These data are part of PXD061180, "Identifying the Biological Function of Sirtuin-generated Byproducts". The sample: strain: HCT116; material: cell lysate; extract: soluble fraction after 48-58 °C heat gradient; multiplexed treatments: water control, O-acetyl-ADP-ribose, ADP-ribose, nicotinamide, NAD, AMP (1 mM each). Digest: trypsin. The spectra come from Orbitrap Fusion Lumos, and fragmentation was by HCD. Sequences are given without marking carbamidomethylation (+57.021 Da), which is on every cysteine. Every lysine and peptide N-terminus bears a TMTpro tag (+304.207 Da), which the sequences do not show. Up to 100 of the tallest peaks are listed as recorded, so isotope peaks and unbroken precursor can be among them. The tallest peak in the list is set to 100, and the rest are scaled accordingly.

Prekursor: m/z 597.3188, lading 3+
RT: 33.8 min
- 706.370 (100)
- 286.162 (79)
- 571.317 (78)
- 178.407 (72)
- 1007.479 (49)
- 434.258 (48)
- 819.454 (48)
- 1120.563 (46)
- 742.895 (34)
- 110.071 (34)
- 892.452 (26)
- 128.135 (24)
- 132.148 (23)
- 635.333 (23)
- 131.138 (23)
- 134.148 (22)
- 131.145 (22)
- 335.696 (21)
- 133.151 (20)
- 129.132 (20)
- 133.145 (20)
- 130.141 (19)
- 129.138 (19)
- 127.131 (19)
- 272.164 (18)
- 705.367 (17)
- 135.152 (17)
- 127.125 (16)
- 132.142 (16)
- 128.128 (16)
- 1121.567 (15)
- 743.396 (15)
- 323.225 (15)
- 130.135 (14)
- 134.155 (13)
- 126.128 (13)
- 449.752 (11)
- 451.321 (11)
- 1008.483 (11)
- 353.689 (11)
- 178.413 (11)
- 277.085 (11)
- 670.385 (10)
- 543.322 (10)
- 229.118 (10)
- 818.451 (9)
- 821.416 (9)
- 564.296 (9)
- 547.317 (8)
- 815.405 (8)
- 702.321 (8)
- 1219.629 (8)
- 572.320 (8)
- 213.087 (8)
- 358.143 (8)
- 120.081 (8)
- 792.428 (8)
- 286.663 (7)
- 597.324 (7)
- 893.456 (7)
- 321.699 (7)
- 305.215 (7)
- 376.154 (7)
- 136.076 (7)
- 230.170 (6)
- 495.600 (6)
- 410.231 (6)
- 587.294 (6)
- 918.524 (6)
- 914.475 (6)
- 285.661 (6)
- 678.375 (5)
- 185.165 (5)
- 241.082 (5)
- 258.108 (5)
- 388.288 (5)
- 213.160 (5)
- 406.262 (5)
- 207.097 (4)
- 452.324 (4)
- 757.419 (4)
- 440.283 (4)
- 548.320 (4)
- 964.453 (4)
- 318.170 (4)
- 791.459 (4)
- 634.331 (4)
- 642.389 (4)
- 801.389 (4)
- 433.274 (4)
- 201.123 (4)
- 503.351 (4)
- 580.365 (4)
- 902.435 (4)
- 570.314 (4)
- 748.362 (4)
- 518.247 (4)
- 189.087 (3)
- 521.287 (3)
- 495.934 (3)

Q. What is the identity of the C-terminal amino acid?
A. It is serine (S).

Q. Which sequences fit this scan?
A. EHVIDAFRPDVTS
ID confidence: near certain, 99%

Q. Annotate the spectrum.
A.
Imm-H 110.071
Imm-F 120.081
reporter 126.128
reporter 127.125
reporter 127.131
reporter 128.128
reporter 128.135
reporter 129.132
reporter 129.138
reporter 130.135
reporter 130.141
reporter 131.138
reporter 131.145
reporter 132.142
reporter 132.148
reporter 133.145
reporter 133.151
reporter 134.148
reporter 134.155
reporter 135.152
VI-CO internal 185.165
y2-H2O+ 189.087
VT internal 201.123
y2+ 207.097
PD internal 213.087
VI internal 213.160
ID internal 229.118
b2++ 286.162
b2++ isotope 286.663
intact tag 305.215
b3++ 335.696
a1+ 406.262
b1+ 434.258
b5++ 449.752
y5+ 518.247
a2+ 543.322
b2+ 571.317
b2+ isotope 572.320
a3+ 642.389
b3+ 670.385
b10++ 742.895
b10++ isotope 743.396
b11++ 792.428
y7+ 821.416
y8+ 892.452
y8+ isotope 893.456
y9+ 1007.479
y9+ isotope 1008.483
y10+ 1120.563
y10+ isotope 1121.567
y11+ 1219.629

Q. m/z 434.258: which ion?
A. What appears at m/z 434.258 is b1+, namely the first residue (E), charge 1+.